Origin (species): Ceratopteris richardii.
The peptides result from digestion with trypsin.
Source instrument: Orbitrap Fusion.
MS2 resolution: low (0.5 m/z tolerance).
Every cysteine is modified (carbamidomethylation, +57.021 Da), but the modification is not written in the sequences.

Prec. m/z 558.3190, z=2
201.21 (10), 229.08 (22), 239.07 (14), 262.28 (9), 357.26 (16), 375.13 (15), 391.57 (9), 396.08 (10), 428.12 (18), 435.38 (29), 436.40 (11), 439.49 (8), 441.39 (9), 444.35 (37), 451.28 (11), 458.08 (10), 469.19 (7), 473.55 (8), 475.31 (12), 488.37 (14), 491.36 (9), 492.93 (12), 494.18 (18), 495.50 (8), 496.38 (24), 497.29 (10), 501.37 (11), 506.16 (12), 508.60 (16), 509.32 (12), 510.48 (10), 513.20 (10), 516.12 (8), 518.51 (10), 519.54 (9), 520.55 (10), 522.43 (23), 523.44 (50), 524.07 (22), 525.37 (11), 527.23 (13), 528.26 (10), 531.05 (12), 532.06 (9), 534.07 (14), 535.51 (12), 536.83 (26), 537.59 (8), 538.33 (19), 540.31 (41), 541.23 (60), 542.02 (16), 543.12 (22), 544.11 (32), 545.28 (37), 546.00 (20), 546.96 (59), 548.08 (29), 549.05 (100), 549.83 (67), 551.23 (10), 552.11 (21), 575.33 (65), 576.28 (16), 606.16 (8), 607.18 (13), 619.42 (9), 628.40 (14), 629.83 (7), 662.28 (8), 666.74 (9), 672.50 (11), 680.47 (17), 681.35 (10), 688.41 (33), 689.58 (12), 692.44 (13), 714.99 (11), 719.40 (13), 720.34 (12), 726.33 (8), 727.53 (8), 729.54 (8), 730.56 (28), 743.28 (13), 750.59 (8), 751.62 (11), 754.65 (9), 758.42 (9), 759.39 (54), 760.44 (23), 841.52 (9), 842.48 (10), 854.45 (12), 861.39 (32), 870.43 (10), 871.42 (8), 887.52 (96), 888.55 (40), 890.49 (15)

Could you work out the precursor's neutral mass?
It is 1114.623 Da, since (m/z − 1.00728) × 2 gives that value.

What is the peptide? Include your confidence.
1. VEQAISLLDK, probability 0.99

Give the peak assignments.
229.08 b2; 375.13 y3; 428.12 b4; 444.35 y8++; 488.37 y4; 541.23 b5; 549.05 precursor-H2O++; 575.33 y5; 576.28 y5 isotope; 628.40 b6; 688.41 y6; 689.58 y6 isotope; 759.39 y7; 760.44 y7 isotope; 854.45 b8; 870.43 y8-NH3; 887.52 y8; 888.55 y8 isotope

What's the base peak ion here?
For m/z 549.05, the assignment is precursor-H2O++: the whole peptide after loss of water.

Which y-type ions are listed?
y3, y4, y5, y6, y7 and y8.